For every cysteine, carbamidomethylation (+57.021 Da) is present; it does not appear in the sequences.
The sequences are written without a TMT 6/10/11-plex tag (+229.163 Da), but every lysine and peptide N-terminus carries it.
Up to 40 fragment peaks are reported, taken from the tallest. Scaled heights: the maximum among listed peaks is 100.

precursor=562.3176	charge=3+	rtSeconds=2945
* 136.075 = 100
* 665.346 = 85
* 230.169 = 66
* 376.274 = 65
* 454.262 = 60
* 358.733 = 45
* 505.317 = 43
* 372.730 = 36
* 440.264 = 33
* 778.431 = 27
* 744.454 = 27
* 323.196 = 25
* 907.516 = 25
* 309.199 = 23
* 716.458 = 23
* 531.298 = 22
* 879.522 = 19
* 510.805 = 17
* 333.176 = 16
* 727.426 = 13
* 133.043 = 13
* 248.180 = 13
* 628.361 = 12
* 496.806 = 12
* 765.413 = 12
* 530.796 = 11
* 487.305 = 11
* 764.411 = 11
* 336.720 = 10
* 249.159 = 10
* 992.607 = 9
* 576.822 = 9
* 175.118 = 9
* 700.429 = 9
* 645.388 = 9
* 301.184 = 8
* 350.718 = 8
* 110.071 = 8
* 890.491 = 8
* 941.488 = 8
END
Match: RGTTVYLCEK
Probability: 0.99
Modifications: only the fixed ones; Explained intensity: 73%; Bond coverage: 6 of 9; Source protein: Exosome complex exonuclease RRP44 (Dis3, Q9CSH3); Protein positions: 526-535; Precursor neutral mass: 1683.931 Da; Order taken from the database: R1-T4
Peak assignments:
mz,ion
133.043,imm. C(cam)
136.075,imm. Y
230.169,cleaved tag
323.196,b4++
333.176,y3++
372.730,b5++
376.274,y1
454.262,b6++
487.305,y2-H2O
505.317,y2
510.805,b7++
628.361,b4-NH3
645.388,b4
665.346,y3
716.458,a5
727.426,b5-NH3
744.454,b5
778.431,y4
879.522,a6
890.491,b6-NH3
907.516,b6
941.488,y5

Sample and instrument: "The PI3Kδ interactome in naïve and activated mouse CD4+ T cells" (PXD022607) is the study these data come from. Sample origin: Mus musculus. Sample details: material: CD4+ T cell blasts; extract: streptavidin affinity purification; mixed: p110δ-AviTag vs control pull-down, unstimulated vs TCR-stimulated. Proteolysis was carried out with trypsin. MS/MS on Q Exactive Plus, fragmentation by HCD.